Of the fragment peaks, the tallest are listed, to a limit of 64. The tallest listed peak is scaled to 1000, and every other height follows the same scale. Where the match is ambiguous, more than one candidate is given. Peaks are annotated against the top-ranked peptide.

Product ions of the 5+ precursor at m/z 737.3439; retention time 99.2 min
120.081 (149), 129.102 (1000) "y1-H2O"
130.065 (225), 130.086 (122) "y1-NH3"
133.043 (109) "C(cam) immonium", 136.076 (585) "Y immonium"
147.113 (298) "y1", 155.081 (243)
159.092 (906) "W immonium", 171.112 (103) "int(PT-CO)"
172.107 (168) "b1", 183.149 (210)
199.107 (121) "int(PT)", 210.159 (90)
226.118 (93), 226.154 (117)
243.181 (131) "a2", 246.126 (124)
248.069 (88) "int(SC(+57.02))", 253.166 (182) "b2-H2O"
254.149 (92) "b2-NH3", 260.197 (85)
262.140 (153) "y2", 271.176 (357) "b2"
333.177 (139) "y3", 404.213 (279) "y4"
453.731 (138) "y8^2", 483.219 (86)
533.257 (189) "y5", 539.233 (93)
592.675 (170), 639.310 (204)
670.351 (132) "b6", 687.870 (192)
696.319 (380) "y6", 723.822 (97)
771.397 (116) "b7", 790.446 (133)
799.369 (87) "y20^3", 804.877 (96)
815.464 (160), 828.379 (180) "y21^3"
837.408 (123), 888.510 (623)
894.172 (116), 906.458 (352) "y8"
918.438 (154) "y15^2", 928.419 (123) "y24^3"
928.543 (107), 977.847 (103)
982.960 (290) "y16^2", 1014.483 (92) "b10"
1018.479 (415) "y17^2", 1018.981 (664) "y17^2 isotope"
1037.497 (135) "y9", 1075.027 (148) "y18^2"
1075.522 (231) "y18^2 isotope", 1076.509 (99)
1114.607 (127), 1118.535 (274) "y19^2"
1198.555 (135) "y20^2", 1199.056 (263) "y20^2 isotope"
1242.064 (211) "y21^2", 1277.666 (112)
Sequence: (+43.01)-KVPTSNTEGGWSC(+57.02)SLAEYIRHNDMPIYEAADK (0.90)
Modifications: carbamylation on the N-terminus and carbamidomethylation on C13; Calculated mass: 3681.6828 Da; Cleavages seen: 21 of 31; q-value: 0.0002; Stretches of unproven order: P3-N6, Y18-D23, P25-I26

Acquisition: Digest: trypsin. The measurements used Orbitrap Exploris 480 as the mass spectrometer and HCD for fragmentation.